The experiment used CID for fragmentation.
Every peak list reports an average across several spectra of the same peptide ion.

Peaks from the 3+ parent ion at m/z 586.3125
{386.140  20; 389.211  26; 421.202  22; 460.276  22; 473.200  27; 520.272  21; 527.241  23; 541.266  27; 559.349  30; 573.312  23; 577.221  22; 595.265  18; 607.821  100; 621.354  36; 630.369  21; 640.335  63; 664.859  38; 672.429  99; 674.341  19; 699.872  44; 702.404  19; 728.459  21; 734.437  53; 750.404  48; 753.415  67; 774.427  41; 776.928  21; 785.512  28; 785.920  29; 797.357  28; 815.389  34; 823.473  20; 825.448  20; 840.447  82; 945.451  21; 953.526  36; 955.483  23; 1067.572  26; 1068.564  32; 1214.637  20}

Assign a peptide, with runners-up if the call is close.
DAATALFNLSILHENK
ID confidence: high
Could also be: none

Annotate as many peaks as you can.
y_10^2 at 607.821, y_7 at 840.447, y_6 at 753.415, y_5 at 640.335, y_13^2 at 750.404, y_12^2 at 699.872, y_8 at 953.526, y_9 13C at 1068.564, y_14^2 at 785.920, y_9 at 1067.572, y_14-18^2 at 776.928, y_10 at 1214.637

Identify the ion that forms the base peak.
The signal at m/z 607.821 is annotated y_10^2: the last 10 residues (FNLSILHENK), charge 2+.

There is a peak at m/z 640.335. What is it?
The peak at m/z 640.335 is assigned to y_5, which represents the last 5 residues (LHENK), charge 1+.

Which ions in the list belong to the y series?
y5, y6, y7, y8, y9, y10, y12, y13 and y14.